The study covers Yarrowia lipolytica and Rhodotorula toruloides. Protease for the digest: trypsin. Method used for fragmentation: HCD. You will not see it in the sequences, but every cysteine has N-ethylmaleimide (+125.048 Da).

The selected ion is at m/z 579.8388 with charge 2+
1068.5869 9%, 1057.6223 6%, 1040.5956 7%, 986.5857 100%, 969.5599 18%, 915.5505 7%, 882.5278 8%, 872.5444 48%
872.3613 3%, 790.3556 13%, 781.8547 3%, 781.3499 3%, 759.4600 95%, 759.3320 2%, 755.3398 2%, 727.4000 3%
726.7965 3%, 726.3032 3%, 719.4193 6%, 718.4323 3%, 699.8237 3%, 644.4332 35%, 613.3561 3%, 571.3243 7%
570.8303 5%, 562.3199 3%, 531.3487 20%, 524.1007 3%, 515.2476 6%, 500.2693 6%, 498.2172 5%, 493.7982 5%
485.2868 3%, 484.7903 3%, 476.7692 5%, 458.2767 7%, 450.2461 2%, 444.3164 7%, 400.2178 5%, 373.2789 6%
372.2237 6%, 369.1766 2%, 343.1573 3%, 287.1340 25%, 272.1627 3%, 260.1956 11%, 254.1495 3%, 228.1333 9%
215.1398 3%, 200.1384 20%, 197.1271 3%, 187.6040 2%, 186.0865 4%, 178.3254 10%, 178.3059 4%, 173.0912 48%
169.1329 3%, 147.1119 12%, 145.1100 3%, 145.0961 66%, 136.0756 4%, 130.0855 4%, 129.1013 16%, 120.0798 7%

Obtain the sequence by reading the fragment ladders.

In neutral form, the 2+ precursor at m/z 579.8388 has a mass of 1157.663 Da.

The y-ion series, read from the C-terminus, with a start of 19.018 (water plus a proton):
y1 147.1119: +128.0941 = K
y2 260.1956: +113.0837 = L/I
y3 373.2789: +113.0833 = L/I
y4 444.3164: +71.0375 = A
y5 531.3487: +87.0323 = S
y6 644.4332: +113.0845 = L/I
y7 759.4600: +115.0268 = D
y8 872.5444: +113.0844 = L/I
y9 986.5857: +114.0413 = N
y10 1057.6223: +71.0366 = A
Delta mass, final y ion to intact peptide (MH+): 101.05 = T

The b series goes from the N-terminus, and its starting value is a proton (1.007):
b2 173.0912: +172.0839 = possibly A + T
b3 287.1340: +114.0428 = N
b4 400.2178: +113.0838 = L/I
b5 515.2476: +115.0298 = D

TANLDLSALLK, calculated mass 1157.666 Da, is the peptide that was matched. Telling L from I takes more than these masses.

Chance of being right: 0.99
Assigned peaks: y1 (147.1119), y2 (260.1956), y3 (373.2789), y4 (444.3164), y5 (531.3487), y6 (644.4332), y7 (759.4600), y8 (872.5444), y9 (986.5857), y9^2 (493.7982), y10 (1057.6223), b2 (173.0912), b3 (287.1340), b4 (400.2178), b5 (515.2476), y1-H2O (129.1013), y1-NH3 (130.0855), y9-NH3 (969.5599), y9-H2O^2 (484.7903), y9-NH3^2 (485.2868), y10-NH3 (1040.5956), b5-NH3 (498.2172), a2 (145.0961), a4 (372.2237), parent-H2O^2 (570.8303), parent-NH3^2 (571.3243), int AN (186.0865), int NL-CO (200.1384), int NL (228.1333), int NLD (343.1573)